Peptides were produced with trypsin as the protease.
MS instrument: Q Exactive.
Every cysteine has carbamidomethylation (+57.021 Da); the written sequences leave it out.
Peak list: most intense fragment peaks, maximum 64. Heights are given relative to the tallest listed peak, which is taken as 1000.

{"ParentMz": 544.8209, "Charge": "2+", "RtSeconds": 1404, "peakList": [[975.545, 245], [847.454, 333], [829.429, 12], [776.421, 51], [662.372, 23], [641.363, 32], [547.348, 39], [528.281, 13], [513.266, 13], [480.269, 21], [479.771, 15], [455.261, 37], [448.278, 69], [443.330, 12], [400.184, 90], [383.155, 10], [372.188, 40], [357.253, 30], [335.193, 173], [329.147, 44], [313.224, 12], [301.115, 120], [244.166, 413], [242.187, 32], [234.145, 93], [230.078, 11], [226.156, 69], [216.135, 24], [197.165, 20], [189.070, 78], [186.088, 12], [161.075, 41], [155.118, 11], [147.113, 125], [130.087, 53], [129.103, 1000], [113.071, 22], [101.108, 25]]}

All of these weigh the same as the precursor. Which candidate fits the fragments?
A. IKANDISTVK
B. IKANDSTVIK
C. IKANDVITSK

C - IKANDVITSK.

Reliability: 0.99
Assignments: 147.113 = y1+; 234.145 = y2+; 335.193 = y3+; 448.278 = y4+; 547.348 = y5+; 662.372 = y6+; 776.421 = y7+; 847.454 = y8+; 975.545 = y9+; 242.187 = b2+; 313.224 = b3+; 641.363 = b6+; 129.103 = y1-H2O+; 130.087 = y1-NH3+; 216.135 = y2-H2O+; 479.771 = y9-NH3++; 301.115 = int(AND); 329.147 = int(NDV); 400.184 = int(ANDV); 101.108 = immonium K